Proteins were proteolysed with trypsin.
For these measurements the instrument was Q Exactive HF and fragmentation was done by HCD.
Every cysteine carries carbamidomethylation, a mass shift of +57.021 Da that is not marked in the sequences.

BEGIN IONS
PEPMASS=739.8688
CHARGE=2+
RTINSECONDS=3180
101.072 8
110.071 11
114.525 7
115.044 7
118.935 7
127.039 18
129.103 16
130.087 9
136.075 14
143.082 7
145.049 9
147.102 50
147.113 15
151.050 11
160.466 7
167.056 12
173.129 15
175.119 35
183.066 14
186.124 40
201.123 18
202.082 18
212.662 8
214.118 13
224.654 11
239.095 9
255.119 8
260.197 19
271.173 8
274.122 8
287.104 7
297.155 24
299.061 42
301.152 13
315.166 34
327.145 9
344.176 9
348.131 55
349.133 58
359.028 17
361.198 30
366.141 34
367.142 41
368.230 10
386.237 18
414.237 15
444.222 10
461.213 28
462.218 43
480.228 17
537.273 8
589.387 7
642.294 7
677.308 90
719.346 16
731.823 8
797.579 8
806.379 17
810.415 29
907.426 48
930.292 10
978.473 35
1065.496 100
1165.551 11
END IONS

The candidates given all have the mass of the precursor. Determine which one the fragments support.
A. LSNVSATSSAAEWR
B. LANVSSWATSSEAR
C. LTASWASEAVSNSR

Choice A, LSNVSATSSAAEWR.

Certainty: confident, 99%
Marked peaks: 175.12 -> y_1; 361.20 -> y_2; 719.35 -> y_6; 806.38 -> y_7; 907.43 -> y_8; 978.47 -> y_9; 1065.50 -> y_10; 201.12 -> b_2; 315.17 -> b_3; 414.24 -> b_4; 297.16 -> b_3-18; 173.13 -> a_2; 386.24 -> a_4; 301.15 -> int(SNV)